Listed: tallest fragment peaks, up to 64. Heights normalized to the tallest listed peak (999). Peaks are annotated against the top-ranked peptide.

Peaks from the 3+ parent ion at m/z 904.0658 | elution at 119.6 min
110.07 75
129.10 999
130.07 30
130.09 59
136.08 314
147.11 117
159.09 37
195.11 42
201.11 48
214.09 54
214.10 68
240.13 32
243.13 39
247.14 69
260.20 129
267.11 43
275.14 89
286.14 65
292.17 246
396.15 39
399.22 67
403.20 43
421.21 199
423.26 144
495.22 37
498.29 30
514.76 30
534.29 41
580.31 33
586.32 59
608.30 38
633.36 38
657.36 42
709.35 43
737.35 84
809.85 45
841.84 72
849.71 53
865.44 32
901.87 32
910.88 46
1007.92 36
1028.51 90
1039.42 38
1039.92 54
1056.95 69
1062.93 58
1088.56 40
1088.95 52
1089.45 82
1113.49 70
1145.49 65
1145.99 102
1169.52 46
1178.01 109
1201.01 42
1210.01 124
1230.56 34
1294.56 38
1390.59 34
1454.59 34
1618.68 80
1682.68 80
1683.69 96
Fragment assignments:
  147.11 y1 +K
  260.20 y2 +I
  423.26 y3 +Y
  586.32 y4 +Y
  657.36 y5 +A
  1294.56 y10
  1454.59 y11 +C[+57.0215]
  1682.68 y13 +PM
  841.84 y13++
  1039.42 y16++ +EEH
  1088.95 y17++ +V
  1145.49 y18++ +L
  1210.01 y19++ +E
  849.71 y20+++ +K
  292.17 b2 +YK
  421.21 b3 +E
  534.29 b4 +L
  633.36 b5 +V
  1028.51 b8 +EEH
  514.76 b8++
  1062.93 b17++
  129.10 y1-H2O
  130.09 y1-NH3
  1230.56 y10-CH4SO
  1390.59 y11-CH4SO
  1618.68 y13-CH4SO
  809.85 y13-CH4SO++
  901.87 y14-NH3++
  1056.95 y17-CH4SO++
  1113.49 y18-CH4SO++
  1178.01 y19-CH4SO++
  1201.01 y19-H2O++
  275.14 b2-NH3
  403.20 b3-H2O
  243.13 int(EL)
  267.11 int(EH)
  396.15 int(EEH)
  495.22 int(VEEH)
  110.07 immonium H
  136.08 immonium Y
  159.09 immonium W
  1039.92 y16++ M+1
  1089.45 y17++ M+1
  1145.99 y18++ M+1
  1683.69 y13 M+1
ID: YKELVEEHPMC[+57.0215]SGC[+57.0215]WM[+15.9949]AYYIK (high)
PTMs: carbamidomethylation on C11, carbamidomethylation on C14 and oxidation on M16
Chemical formula: C121H176N28O35S4
Monoisotopic mass: 2709.1736 Da
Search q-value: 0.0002
Measured neutral mass: 2709.176 Da
Order not shown by the fragments: E6-H8, P9-M10, S12-M16

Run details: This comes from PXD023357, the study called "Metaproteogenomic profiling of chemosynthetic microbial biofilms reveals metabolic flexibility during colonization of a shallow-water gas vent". Recorded for this sample: organism: microbial mat metagenome (Epsilon- and Gammaproteobacteria); material: filamentous microbial biofilm; setting: shallow-water marine gas vent, about 3 m depth; extract: total protein, Laemmli buffer and urea, in-gel trypsin digest; method: label-free nanoLC-MS/MS, C18, Q Exactive HF, data-dependent acquisition. Enzymatic digestion was performed using trypsin.